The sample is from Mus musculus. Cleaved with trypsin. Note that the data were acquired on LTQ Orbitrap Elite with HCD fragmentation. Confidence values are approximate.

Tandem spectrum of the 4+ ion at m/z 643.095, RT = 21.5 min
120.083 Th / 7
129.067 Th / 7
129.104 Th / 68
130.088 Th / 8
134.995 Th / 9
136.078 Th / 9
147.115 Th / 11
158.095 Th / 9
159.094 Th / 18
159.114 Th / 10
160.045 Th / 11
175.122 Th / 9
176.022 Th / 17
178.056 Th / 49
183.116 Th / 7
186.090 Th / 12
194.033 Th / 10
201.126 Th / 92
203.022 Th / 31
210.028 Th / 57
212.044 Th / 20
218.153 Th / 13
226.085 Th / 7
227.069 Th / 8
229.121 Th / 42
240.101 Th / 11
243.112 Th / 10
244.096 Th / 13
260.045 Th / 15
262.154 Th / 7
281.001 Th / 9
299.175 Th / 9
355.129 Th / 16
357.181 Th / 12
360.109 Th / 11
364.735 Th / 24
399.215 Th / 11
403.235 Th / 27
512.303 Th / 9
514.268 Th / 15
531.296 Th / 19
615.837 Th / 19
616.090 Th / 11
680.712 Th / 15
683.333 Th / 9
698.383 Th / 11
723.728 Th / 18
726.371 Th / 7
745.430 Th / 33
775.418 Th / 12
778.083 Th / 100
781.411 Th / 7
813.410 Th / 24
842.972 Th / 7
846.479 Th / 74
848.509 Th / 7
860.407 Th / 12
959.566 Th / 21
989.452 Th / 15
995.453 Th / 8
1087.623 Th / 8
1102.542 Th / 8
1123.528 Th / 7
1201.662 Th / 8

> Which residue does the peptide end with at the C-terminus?
Lysine, i.e. K.

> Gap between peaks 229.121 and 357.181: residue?
With a residue mass of 128.059, glutamine (Q) matches the gap of 128.060.

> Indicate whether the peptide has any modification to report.
No, none.

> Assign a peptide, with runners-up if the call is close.
* VEQDLWNHAFKNQITTLQGQAK [90%]

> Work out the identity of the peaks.
147.115 (y1), 218.153 (y2), 403.235 (y4), 531.296 (y5), 745.430 (y7), 846.479 (y8), 959.566 (y9), 1087.623 (y10), 1201.662 (y11), 842.972 (y15²⁺), 229.121 (b2), 357.181 (b3), 129.104 (y1-H2O), 130.088 (y1-NH3), 514.268 (y5-NH3), 201.126 (a2), 299.175 (int LQG), 120.083 (imm. F), 159.094 (imm. W)

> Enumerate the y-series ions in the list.
y1, y2, y4, y5, y7, y8, y9, y10, y11 and y15.

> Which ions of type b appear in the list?
b2 and b3.

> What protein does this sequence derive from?
Nonsense-mediated mRNA decay factor SMG7 (Smg7, Q5RJH6), residues 56 to 77.

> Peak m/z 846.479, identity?
At m/z 846.479: y8, corresponding to the last 8 residues (TTLQGQAK), charge 1+.